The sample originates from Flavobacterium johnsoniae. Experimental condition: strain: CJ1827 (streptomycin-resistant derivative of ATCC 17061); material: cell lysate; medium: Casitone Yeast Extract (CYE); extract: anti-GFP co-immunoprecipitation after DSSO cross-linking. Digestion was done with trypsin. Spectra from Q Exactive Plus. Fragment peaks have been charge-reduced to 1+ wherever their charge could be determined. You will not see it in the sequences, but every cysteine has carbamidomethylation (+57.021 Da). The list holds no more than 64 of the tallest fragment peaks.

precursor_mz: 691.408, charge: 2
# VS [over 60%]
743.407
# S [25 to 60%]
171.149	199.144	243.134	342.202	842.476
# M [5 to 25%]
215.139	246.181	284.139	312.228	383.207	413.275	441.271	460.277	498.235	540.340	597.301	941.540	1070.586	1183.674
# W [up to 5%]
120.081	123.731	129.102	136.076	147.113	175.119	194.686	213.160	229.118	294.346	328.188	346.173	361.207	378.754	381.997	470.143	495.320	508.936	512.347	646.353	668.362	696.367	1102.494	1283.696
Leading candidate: VVLEVVPWVDVK [99%]
Calculated mass: 1380.8017 Da; Share of listed intensity explained: 93%; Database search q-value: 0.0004; From protein: Uncharacterized protein (SAMN05444388_11568, A0A1M5V0J2); Location: 176-187; Taxon: Flavobacterium johnsoniae; Observed mass: 1380.801 Da
Ion assignments: y1-H2O (129.10) | y1 (147.11) | a2 (171.15) | b2 (199.14) | internal VL (213.16) | internal LE-CO (215.14) | internal EV (229.12) | internal LE (243.13) | y2 (246.18) | internal PW (284.14) | b3 (312.23) | internal EVV (328.19) | internal VLE (342.20) | y3 (361.21) | internal VPW (383.21) | a4 (413.28) | b4 (441.27) | y4 (460.28) | internal PWVD (498.24) | a5 (512.35) | b5 (540.34) | internal PWVDV (597.30) | y5 (646.35) | y6 (743.41) | y7 (842.48) | y8 (941.54) | y9 (1070.59) | y10 (1183.67)